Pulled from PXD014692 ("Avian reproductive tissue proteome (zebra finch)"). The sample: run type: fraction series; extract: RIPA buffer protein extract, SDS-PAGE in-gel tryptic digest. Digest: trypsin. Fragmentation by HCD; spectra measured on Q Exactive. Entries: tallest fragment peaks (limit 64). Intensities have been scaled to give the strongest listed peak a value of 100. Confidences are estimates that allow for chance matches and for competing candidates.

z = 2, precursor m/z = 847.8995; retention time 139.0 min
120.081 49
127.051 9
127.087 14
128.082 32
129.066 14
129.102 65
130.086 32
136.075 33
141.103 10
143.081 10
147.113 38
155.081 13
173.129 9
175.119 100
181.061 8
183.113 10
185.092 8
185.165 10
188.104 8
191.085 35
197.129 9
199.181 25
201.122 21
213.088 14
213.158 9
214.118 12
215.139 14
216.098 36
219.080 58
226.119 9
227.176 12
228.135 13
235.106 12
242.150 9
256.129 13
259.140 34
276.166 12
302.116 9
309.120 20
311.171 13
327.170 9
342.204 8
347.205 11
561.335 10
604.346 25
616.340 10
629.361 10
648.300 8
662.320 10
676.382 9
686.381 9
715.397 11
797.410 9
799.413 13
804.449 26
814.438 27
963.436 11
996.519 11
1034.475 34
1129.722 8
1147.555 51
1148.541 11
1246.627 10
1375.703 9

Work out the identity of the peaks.
147.113 y1, 648.300 y5, 963.436 y8, 1034.475 y9, 1147.555 y10, 1246.627 y11, 219.080 b2, 129.102 y1-18, 130.086 y1-17, 155.081 b2-64, 256.129 b3-64, 302.116 b3-18, 191.085 a2, 342.204 internal-EVL

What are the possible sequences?
M[Oxidation]ATEVLADSLGEEWK
Estimated confidence: 99%

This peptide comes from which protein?
40S ribosomal protein S6 (RPS6, A0A674GS41), residues 32 to 46.

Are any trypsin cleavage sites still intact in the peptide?
Missed sites: 0.